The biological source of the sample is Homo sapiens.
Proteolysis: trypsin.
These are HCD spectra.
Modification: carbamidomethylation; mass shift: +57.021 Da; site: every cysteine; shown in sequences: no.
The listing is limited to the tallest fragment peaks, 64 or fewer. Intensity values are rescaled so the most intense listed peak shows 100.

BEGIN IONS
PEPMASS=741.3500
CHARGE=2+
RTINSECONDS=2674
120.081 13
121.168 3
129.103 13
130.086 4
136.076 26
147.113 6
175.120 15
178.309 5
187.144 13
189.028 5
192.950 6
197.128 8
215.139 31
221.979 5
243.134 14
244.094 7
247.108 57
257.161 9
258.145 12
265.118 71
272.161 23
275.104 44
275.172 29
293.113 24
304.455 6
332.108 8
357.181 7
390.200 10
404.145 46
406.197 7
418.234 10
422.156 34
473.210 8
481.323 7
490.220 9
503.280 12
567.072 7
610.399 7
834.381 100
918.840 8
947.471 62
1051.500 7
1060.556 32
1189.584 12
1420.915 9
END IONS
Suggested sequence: EYELLSDELN(deam)QK, good
Modifications: deamidation on N10 | Chemical formula: C64H100N14O26 | Monoisotopic mass: 1480.6933 Da | Error: -5.3 ppm | Explained intensity: 72% | Protein's organism: Homo sapiens | Stretches of unproven order: E1-Y2, S6-E8
Peaks accounted for: y7+ = 834.38, a2+ = 265.12, y8+ = 947.47, b3-H2O+ = 404.15, b2-H2O+ = 275.10, b3+ = 422.16, y9+ = 1060.56, internal EL-CO = 215.14, y2+ = 275.17, immonium Y = 136.08, b2+ = 293.11, internal EL = 243.13, y1-H2O+ = 129.10, y2-NH3+ = 258.15, y10+ = 1189.58, y4+ = 503.28, y3+ = 390.20, y2-H2O+ = 257.16, internal SDE = 332.11, internal N(deam)Q = 244.09, internal YEL = 406.20, y1+ = 147.11, y1-NH3+ = 130.09